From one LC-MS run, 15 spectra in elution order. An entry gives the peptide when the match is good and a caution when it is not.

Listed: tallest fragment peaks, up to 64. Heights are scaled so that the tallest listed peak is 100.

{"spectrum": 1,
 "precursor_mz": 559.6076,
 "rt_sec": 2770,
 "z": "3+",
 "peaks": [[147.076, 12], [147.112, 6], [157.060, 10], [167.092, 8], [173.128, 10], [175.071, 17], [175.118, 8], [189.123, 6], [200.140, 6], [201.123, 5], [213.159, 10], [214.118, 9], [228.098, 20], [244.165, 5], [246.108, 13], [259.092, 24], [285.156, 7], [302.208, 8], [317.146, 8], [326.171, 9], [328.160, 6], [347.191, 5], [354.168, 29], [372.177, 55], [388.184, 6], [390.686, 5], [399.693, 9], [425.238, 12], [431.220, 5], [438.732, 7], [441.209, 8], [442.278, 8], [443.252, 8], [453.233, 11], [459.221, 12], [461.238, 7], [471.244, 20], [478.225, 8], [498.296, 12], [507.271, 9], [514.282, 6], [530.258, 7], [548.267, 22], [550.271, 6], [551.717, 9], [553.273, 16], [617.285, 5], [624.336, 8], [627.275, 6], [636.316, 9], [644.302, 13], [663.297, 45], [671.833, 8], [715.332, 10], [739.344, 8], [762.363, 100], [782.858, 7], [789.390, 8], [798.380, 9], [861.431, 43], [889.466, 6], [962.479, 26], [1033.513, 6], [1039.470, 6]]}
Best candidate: SSAAAAANATVVDSNAEK, near certain, 99%
Peptide ends: one end was not made by the enzyme
Interpreted peaks:
m/z 762.363: y7
m/z 663.297: y6
m/z 861.431: y8
m/z 962.479: y9
m/z 548.267: y5
m/z 228.098: b3-H2O
m/z 175.071: b2
m/z 644.302: b8
m/z 246.108: b3
m/z 147.076: a2
m/z 459.221: b6
m/z 715.332: b9
m/z 157.060: b2-H2O
m/z 173.128: TV-CO internal
m/z 798.380: b10-H2O
m/z 636.316: y13-H2O++
m/z 214.118: AAA internal
m/z 671.833: y14-H2O++
m/z 441.209: b6-H2O
m/z 317.146: b4
m/z 530.258: b7
m/z 461.238: y4
m/z 285.156: AAAA internal
m/z 627.275: b8-NH3
m/z 388.184: b5
m/z 147.112: y1
m/z 328.160: AAAN internal
m/z 1033.513: y10
m/z 431.220: y8++
m/z 347.191: y3
m/z 201.123: TV internal

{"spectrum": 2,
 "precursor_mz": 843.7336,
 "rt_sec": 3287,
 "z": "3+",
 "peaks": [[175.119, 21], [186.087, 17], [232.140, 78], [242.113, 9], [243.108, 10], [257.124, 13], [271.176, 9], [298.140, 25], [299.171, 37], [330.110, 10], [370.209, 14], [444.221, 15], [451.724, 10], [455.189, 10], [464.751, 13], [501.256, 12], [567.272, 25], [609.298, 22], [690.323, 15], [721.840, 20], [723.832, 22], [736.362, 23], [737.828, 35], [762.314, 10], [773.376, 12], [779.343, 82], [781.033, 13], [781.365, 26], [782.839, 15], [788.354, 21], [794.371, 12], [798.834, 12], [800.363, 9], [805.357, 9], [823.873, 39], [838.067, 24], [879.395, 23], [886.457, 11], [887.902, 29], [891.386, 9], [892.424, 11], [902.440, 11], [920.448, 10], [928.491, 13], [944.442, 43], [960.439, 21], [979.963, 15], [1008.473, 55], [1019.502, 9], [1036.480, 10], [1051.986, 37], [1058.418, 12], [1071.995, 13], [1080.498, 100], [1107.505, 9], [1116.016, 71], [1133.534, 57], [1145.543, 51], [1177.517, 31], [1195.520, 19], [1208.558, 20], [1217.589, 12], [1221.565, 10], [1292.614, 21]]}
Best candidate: IGQAGSGALQAENDSSDQSIRPN(+0.98)GR, near certain, 99%
Interpreted peaks:
m/z 1080.498: y21++
m/z 779.343: y14-H2O++
m/z 232.140: y2
m/z 1116.016: y22++
m/z 1008.473: y19++
m/z 944.442: y17++
m/z 823.873: y15++
m/z 299.171: b3
m/z 1051.986: y20++
m/z 887.902: y16++
m/z 838.067: precursor-NH3+++
m/z 879.395: y16-NH3++
m/z 609.298: y11++
m/z 723.832: y13++
m/z 175.119: y1
m/z 788.354: y14++
m/z 1208.558: y24++
m/z 186.087: GQ internal
m/z 979.963: y18++
m/z 444.221: y4
m/z 370.209: b4
m/z 257.124: GQA internal
m/z 464.751: y8++
m/z 1071.995: y21-NH3++
m/z 928.491: y8
m/z 1217.589: y11
m/z 1107.505: y22-NH3++
m/z 271.176: a3

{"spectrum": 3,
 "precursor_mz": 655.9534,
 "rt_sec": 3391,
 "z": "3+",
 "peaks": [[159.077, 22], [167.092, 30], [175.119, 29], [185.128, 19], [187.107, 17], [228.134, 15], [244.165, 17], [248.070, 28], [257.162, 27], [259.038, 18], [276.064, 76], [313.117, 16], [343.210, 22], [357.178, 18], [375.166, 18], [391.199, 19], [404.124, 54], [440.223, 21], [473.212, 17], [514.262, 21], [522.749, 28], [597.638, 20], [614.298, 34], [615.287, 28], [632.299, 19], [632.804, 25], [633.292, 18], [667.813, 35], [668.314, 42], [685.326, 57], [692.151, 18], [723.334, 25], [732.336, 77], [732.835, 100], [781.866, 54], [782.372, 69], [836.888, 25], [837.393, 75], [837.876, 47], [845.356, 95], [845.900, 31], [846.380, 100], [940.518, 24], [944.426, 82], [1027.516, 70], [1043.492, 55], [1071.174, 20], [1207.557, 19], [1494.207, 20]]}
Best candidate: DC(+57.02)QVEAGYVVC(+57.02)AGSEH(+57.02)K, toss-up, 60% or DC(+57.02)QVEAGYVVC(+57.02)AGSE(+57.02)HK, long shot, 10%
The fragments leave the site open.
Interpreted peaks (best match):
m/z 732.835: y13++ M+1
m/z 845.356: y7
m/z 944.426: y8
m/z 732.336: y13++
m/z 276.064: b2
m/z 837.393: y15-NH3++
m/z 782.372: y14++ M+1
m/z 685.326: y6
m/z 1043.492: y9
m/z 404.124: b3
m/z 781.866: y14++
m/z 668.314: y12++ M+1
m/z 667.813: y12++
m/z 614.298: y5
m/z 845.900: y15++
m/z 248.070: a2
m/z 723.334: y13-H2O++
m/z 836.888: y15-H2O++
m/z 632.804: y11++ M+1
m/z 632.299: y11++
m/z 391.199: AGYV internal
m/z 357.178: QVE internal
m/z 228.134: QV internal

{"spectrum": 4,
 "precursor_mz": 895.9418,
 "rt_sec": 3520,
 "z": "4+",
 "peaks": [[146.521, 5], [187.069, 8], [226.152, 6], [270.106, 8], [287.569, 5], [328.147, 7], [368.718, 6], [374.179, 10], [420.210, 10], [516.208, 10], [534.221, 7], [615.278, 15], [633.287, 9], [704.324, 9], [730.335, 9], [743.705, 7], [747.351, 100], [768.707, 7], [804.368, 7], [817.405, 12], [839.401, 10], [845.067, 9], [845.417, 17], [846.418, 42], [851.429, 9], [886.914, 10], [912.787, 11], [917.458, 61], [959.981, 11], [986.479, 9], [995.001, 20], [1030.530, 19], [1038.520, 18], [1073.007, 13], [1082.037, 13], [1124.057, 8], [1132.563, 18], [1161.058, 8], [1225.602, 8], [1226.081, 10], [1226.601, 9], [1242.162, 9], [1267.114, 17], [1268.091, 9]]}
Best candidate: (+57.02)-EWKPKPVVNHNTTQGSGASSTGETLAVPTEASDK, long shot, 15% or EWKPKPVVNH(+57.02)NTTQGSGASSTGETLAVPTEASDK, long shot, 15%
The fragments leave the site open.
Interpreted peaks (best match):
m/z 747.351: y7
m/z 917.458: y9
m/z 846.418: y8
m/z 995.001: b18++
m/z 1030.530: y10
m/z 1038.520: b19++
m/z 1132.563: b21++
m/z 1267.114: b24-H2O++
m/z 1082.037: b20++
m/z 1073.007: b20-H2O++
m/z 817.405: b23+++
m/z 420.210: y4
m/z 374.179: y7++
m/z 986.479: b18-NH3++
m/z 730.335: y7-NH3
m/z 1124.057: b21-NH3++
m/z 187.069: b1
m/z 1225.602: b23++
m/z 1161.058: b22++

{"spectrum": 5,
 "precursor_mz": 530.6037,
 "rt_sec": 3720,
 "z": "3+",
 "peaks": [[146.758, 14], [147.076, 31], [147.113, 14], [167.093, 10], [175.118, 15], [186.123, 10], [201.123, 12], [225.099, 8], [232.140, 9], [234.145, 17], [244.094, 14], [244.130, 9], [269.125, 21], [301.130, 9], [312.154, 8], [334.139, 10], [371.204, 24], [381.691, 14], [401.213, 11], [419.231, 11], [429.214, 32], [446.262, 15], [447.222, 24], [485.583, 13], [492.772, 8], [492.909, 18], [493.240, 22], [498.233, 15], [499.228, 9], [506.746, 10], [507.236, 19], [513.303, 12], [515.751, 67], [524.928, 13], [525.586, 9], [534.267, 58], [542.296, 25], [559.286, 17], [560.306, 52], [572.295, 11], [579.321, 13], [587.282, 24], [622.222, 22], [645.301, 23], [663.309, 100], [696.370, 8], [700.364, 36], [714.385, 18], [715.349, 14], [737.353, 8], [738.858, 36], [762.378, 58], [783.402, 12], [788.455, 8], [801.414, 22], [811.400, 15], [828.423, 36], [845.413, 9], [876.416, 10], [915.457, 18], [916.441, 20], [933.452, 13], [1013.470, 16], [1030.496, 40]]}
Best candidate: LYTS(-18.01)IPGNVEYHSK, toss-up, 45% or LYT(-18.01)SIPGNVEYHSK, toss-up, 45%
The fragments leave the site open.
Interpreted peaks (best match):
m/z 663.309: y5
m/z 515.751: y9++
m/z 534.267: y4
m/z 762.378: y6
m/z 560.306: b5
m/z 1030.496: y9
m/z 828.423: b8
m/z 738.858: y13++
m/z 429.214: b4-H2O
m/z 542.296: b5-H2O
m/z 371.204: y3
m/z 447.222: b4
m/z 645.301: y5-H2O
m/z 493.240: y13+++ M+1
m/z 269.125: PGN internal
m/z 507.236: y9-NH3++
m/z 714.385: b7
m/z 492.909: y13+++
m/z 234.145: y2
m/z 1013.470: y9-NH3
m/z 811.400: b8-NH3
m/z 147.113: y1
m/z 381.691: y6++
m/z 524.928: precursor-NH3+++
m/z 572.295: y10++
m/z 419.231: a4
m/z 876.416: y7
m/z 506.746: y9-H2O++
m/z 334.139: YTS(-18.01) internal
m/z 301.130: YH internal
m/z 696.370: b7-H2O
m/z 225.099: HS internal

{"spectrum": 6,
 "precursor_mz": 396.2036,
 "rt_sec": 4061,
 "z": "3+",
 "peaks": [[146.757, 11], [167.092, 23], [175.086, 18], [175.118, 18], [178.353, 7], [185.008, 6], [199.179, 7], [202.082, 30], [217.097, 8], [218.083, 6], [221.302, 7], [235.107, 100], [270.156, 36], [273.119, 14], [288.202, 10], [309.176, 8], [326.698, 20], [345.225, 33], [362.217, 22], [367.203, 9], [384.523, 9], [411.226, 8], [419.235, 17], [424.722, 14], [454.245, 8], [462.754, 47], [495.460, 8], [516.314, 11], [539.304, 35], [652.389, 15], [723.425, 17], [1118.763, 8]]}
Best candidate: DFSNALH(+57.02)GLR, very likely, 90%
Interpreted peaks:
m/z 235.107: a2
m/z 462.754: y8++
m/z 270.156: y4++
m/z 539.304: y4
m/z 345.225: y3
m/z 202.082: SN internal
m/z 362.217: y6++
m/z 326.698: y5++
m/z 175.118: y1
m/z 723.425: y6
m/z 419.235: y7++
m/z 652.389: y5
m/z 273.119: SNA internal
m/z 288.202: y2
m/z 454.245: y8-NH3++

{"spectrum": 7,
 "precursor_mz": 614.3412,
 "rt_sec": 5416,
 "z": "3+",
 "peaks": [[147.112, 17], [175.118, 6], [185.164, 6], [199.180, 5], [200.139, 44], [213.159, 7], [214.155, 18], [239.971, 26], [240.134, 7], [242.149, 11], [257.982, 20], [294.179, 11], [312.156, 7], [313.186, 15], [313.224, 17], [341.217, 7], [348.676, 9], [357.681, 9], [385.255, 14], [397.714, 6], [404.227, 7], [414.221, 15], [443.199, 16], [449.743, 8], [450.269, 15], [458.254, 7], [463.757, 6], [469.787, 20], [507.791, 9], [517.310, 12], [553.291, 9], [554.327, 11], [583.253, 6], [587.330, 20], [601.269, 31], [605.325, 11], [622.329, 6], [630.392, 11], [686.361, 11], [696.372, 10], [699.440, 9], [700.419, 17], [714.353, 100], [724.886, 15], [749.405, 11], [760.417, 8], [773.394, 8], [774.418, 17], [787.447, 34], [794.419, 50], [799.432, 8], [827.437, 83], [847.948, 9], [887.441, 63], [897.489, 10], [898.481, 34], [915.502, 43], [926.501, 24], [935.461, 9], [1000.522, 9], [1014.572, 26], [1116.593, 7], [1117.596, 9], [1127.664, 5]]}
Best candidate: unknown

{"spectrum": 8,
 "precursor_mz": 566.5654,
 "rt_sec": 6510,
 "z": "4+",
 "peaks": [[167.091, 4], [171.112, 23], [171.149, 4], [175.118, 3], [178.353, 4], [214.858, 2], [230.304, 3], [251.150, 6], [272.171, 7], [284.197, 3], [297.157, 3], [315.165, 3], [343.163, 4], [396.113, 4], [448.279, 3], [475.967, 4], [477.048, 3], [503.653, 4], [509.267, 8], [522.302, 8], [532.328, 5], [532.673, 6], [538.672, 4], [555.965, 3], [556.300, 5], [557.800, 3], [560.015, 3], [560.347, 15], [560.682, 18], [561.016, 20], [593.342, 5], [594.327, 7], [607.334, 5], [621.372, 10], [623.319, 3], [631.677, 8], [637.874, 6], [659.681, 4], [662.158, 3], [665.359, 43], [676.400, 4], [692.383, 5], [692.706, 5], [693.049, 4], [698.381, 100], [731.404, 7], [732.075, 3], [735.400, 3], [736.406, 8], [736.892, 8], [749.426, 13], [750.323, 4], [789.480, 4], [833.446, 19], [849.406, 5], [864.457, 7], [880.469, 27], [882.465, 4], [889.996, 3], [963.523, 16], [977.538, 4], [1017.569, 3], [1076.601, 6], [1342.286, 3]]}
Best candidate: AVVTNLH(+57.02)LLDLHMQVSLFR, likely, 70%
Interpreted peaks:
m/z 698.381: y17+++
m/z 665.359: y16+++
m/z 880.469: y7
m/z 171.112: b2
m/z 833.446: y13++
m/z 749.426: y6
m/z 621.372: y5
m/z 631.677: y15+++
m/z 522.302: y4
m/z 736.406: y12++
m/z 509.267: y8++
m/z 731.404: y18+++
m/z 251.150: LH internal
m/z 692.383: b12++
m/z 556.300: y13+++ M+1
m/z 555.965: y13+++
m/z 889.996: y14++
m/z 175.118: y1
m/z 297.157: VTN-H2O internal
m/z 623.319: y10++
m/z 315.165: VTN internal

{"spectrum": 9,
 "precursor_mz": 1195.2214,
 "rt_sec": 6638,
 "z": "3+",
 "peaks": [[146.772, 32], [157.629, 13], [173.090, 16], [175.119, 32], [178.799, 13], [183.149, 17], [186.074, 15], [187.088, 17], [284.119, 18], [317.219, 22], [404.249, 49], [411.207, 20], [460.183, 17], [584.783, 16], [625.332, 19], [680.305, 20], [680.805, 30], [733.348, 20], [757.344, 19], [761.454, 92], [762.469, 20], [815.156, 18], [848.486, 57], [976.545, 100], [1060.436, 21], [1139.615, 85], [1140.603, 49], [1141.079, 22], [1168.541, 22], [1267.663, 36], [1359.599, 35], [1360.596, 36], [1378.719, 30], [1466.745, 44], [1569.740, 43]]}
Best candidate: AVAEYTGTYM(+15.99)YEGSGFMATAAQQYGASPFLSGLK, long shot, 35% or AVAEYTGTYMYEGSGFM(+15.99)ATAAQQYGASPFLSGLK, long shot, 25%
The fragments leave the site open.
Interpreted peaks (best match):
m/z 976.545: y10
m/z 761.454: y7
m/z 1139.615: y11
m/z 848.486: y8
m/z 404.249: y4
m/z 1267.663: y12
m/z 317.219: y3
m/z 625.332: y12-H2O++
m/z 173.090: AT internal

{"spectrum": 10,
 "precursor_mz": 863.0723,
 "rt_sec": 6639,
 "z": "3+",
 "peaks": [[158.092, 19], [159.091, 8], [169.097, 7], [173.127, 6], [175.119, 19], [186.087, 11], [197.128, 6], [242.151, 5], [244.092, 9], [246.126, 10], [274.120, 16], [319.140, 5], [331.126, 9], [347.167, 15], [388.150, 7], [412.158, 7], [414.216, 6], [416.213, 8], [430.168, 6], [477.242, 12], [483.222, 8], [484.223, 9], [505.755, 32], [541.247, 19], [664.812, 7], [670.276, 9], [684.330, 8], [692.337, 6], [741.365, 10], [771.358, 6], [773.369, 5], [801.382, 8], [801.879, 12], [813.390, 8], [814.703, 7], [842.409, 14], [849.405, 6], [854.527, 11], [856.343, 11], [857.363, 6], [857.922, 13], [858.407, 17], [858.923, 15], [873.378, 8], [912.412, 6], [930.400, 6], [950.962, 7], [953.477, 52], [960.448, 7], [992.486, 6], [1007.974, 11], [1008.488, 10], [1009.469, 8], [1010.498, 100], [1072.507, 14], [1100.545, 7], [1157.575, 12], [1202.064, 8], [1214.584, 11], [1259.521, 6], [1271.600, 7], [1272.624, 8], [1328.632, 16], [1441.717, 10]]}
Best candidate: GADSLENWLC(+57.02)INGFPATSIH(+57.02)GDR, likely, 75%
Interpreted peaks:
m/z 1010.498: y9
m/z 505.755: y9++
m/z 175.119: y1
m/z 541.247: y4
m/z 158.092: y1-NH3
m/z 1328.632: y12
m/z 274.120: LC(+57.02) internal
m/z 347.167: y3
m/z 1072.507: y18++
m/z 842.409: y7
m/z 857.922: y15++
m/z 1157.575: y10
m/z 801.879: y14++ M+1
m/z 1007.974: y17++
m/z 1214.584: y11
m/z 856.343: b8-NH3
m/z 741.365: y6
m/z 246.126: LC(+57.02)-CO internal
m/z 1441.717: y13
m/z 331.126: b4
m/z 670.276: b7-NH3
m/z 244.092: b3
m/z 801.382: y14++
m/z 159.091: Imm-W
m/z 873.378: b8
m/z 950.962: y16++
m/z 169.097: PA internal
m/z 664.812: y12++
m/z 992.486: y9-H2O
m/z 849.405: y15-NH3++
m/z 414.216: NWL internal
m/z 319.140: NGF internal

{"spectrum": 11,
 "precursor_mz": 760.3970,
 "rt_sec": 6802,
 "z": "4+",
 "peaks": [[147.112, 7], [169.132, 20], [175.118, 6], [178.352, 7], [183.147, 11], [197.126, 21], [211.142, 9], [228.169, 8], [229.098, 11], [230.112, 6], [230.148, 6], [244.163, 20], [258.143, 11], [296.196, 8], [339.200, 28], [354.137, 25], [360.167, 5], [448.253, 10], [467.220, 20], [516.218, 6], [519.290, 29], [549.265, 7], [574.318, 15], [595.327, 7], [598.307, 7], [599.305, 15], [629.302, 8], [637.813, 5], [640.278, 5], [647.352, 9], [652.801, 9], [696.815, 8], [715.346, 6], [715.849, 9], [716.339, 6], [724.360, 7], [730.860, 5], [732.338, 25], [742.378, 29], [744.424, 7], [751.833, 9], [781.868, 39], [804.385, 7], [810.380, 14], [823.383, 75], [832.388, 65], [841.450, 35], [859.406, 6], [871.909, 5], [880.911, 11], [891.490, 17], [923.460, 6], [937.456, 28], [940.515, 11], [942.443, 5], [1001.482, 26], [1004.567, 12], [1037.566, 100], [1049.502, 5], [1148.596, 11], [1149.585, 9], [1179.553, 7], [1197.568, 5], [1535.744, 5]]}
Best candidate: SEHISSDTEVH(+57.02)LAVTPLQPVVFFGFPK, toss-up, 55% or SEHISSDTE(+57.02)VHLAVTPLQPVVFFGFPK, long shot, 10% or SEHISSD(+57.02)TEVHLAVTPLQPVVFFGFPK, long shot, 5%
The fragments leave the site open.
Interpreted peaks (best match):
m/z 1037.566: y9
m/z 823.383: b15-H2O++
m/z 832.388: b15++
m/z 781.868: b14++
m/z 841.450: y7
m/z 519.290: y9++
m/z 742.378: y6
m/z 339.200: PLQ internal
m/z 937.456: b17++
m/z 1001.482: b18++
m/z 732.338: b13++
m/z 354.137: b3
m/z 197.126: PV internal
m/z 244.163: y2
m/z 169.132: PV-CO internal
m/z 467.220: b4
m/z 183.147: PL-CO internal
m/z 940.515: y8
m/z 880.911: b16++
m/z 1148.596: y10-NH3
m/z 448.253: y4
m/z 211.142: PL internal
m/z 647.352: PVVFFG internal
m/z 296.196: PVV internal
m/z 696.815: b12++
m/z 595.327: y5
m/z 147.112: y1
m/z 640.278: b11++
m/z 871.909: b16-H2O++

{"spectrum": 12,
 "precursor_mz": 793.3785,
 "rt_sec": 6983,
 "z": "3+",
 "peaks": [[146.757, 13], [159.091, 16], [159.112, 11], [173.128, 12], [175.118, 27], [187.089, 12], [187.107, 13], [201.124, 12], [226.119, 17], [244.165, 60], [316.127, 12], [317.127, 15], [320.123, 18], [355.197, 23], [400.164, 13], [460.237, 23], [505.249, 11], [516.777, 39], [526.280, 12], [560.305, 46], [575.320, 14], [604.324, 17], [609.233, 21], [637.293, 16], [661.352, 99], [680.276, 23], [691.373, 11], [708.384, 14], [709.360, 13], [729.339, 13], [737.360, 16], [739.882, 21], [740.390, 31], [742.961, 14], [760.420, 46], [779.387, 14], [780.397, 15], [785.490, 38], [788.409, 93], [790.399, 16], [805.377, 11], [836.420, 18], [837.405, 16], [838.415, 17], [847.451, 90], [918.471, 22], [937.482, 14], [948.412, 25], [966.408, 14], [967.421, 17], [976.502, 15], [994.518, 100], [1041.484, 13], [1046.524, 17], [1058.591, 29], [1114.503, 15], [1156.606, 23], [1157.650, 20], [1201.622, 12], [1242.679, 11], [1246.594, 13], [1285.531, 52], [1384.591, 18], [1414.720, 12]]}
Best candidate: SGNGFTSDSLFGDVFSVTSTQPK, very likely, 90%
Peptide ends: one end was not made by the enzyme
Interpreted peaks:
m/z 994.518: y9
m/z 661.352: y6
m/z 847.451: y8
m/z 244.165: y2
m/z 1285.531: b13
m/z 560.305: y5
m/z 760.420: y7
m/z 948.412: b10-H2O
m/z 355.197: y3-NH3
m/z 320.123: FGD internal
m/z 1384.591: b14
m/z 976.502: y9-H2O
m/z 966.408: b10
m/z 316.127: b4

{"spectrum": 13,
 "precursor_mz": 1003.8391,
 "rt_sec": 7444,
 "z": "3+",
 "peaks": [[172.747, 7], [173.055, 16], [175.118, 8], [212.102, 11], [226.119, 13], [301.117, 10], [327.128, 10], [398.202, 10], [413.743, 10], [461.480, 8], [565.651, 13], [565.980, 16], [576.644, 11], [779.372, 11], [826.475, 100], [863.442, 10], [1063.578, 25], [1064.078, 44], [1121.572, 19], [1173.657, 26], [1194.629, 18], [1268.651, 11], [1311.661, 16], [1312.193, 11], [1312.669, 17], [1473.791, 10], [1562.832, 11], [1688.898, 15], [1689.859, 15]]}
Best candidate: DGAGSSFFDPNILSQNSVSFIPESLRPK, very likely, 90%
Interpreted peaks:
m/z 826.475: y7
m/z 1064.078: y19++ M+1
m/z 1173.657: y10
m/z 1063.578: y19++
m/z 1194.629: y21++
m/z 173.055: b2
m/z 1311.661: y23++
m/z 1688.898: y15
m/z 212.102: PN internal
m/z 327.128: DPN internal
m/z 1473.791: y13
m/z 413.743: y7++
m/z 301.117: b4

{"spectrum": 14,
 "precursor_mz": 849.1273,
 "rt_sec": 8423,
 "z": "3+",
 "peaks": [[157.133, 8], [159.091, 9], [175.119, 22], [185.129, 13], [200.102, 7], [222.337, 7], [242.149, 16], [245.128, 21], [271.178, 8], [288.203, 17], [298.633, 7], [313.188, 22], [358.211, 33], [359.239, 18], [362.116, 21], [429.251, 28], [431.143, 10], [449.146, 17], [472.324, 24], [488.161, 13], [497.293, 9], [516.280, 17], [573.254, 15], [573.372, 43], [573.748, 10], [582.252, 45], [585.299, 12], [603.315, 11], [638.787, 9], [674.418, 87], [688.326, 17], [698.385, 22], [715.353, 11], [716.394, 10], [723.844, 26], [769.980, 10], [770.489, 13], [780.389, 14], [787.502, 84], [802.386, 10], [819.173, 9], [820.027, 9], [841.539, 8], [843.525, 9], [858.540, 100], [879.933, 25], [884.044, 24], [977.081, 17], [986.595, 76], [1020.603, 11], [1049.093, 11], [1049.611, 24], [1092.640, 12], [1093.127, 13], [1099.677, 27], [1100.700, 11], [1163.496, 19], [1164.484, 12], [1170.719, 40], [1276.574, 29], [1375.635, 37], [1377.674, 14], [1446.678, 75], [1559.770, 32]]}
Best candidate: C(+39.99)AFSGSWEVRIVAIQALTTIAIR, likely, 70%
Interpreted peaks:
m/z 858.540: y8
m/z 674.418: y6
m/z 787.502: y7
m/z 986.595: y9
m/z 1446.678: b13
m/z 582.252: b10++
m/z 573.372: y5
m/z 1170.719: y11
m/z 1375.635: b12
m/z 1559.770: b14
m/z 1276.574: b11
m/z 1099.677: y10
m/z 723.844: b13++
m/z 879.933: b16++
m/z 884.044: y16++
m/z 472.324: y4
m/z 175.119: y1
m/z 313.188: AIQ internal
m/z 362.116: b3
m/z 1163.496: b10
m/z 359.239: y3
m/z 977.081: y17++
m/z 688.326: b12++
m/z 288.203: y2
m/z 449.146: b4
m/z 242.149: IQ internal
m/z 780.389: b14++
m/z 185.129: AI internal
m/z 488.161: b5-H2O
m/z 1092.640: y20++
m/z 1020.603: y18++
m/z 431.143: b4-H2O
m/z 769.980: y14++
m/z 159.091: Imm-W
m/z 638.787: b11++
m/z 271.178: y2-NH3
m/z 157.133: AI-CO internal
m/z 200.102: QA internal

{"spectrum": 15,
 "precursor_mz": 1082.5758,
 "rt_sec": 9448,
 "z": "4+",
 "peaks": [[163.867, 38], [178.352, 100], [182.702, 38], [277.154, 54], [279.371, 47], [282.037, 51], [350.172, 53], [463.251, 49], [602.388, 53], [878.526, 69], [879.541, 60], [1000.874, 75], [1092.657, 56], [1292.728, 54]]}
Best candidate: SVYIVYTMLGDVSIFLVGKDEYDELALAETIYIITAAVK picked at isotope +1, toss-up, 60%
Interpreted peaks:
m/z 878.526: y8
m/z 1092.657: y10
m/z 1292.728: y12
m/z 277.154: YI internal
m/z 602.388: y6
m/z 350.172: b3
m/z 463.251: b4

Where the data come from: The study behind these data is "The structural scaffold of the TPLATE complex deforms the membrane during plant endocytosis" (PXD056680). Origin (species): Arabidopsis thaliana. The protease here was trypsin.